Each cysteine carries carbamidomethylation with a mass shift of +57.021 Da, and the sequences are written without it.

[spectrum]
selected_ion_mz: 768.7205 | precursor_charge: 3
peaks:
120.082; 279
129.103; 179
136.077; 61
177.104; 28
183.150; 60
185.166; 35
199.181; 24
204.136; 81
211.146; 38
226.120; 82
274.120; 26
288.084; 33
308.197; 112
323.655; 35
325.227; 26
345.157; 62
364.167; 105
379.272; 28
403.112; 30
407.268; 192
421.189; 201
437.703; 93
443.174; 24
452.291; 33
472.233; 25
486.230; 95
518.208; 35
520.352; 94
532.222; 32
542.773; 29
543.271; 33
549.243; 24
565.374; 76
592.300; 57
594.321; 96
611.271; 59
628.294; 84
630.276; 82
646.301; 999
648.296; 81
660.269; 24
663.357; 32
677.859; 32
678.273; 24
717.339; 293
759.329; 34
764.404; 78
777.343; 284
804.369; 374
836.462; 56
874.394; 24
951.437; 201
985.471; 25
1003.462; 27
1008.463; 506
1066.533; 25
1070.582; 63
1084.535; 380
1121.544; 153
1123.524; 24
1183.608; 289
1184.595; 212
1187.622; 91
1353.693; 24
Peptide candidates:
#1 FKDGDDVPPLVIGFSAPQGCGK, 99%
Elemental formula: C103H158N26O32S | Error: +6.1 ppm | Matched intensity: 80% | Backbone bonds with an ion: 15 of 21 | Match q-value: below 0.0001 | Neutral mass: 2303.140 Da | Order not fixed by the main ion series: F1-D6, G21-K22
Matched peaks: 120.082 F immonium; 129.103 y1-H2O; 183.150 internal PL-CO; 204.136 y2; 211.146 internal PL; 226.120 internal PQ; 288.084 internal DGD; 308.197 internal PPL; 323.655 y6^2; 364.167 y3; 403.112 internal DGDD; 407.268 internal VPPL; 421.189 y4; 437.703 b8^2; 443.174 internal PQGC; 486.230 b9^2; 520.352 internal PPLVI; 532.222 y5-NH3; 542.773 b10^2; 543.271 b10^2 M+1; 549.243 y5; 592.300 b11^2; 646.301 y6; 660.269 b6-H2O; 678.273 b6; 717.339 y7; 759.329 b7-H2O; 764.404 y15^2; 777.343 b7; 804.369 y8; 874.394 b8; 951.437 y9; 1008.463 y10; 1066.533 b10-H2O; 1084.535 b10; 1121.544 y11; 1183.608 b11; 1353.693 b13

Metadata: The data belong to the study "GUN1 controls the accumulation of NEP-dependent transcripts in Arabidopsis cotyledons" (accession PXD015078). Species sampled: Arabidopsis thaliana. Sample conditions: strain: Col-0; genotype: wild type; material: seedlings (cotyledons); treatment: none (no lincomycin); time: 6 days after sowing; extract: soluble protein fraction. Protein cleavage by trypsin. Spectra were acquired on Q Exactive.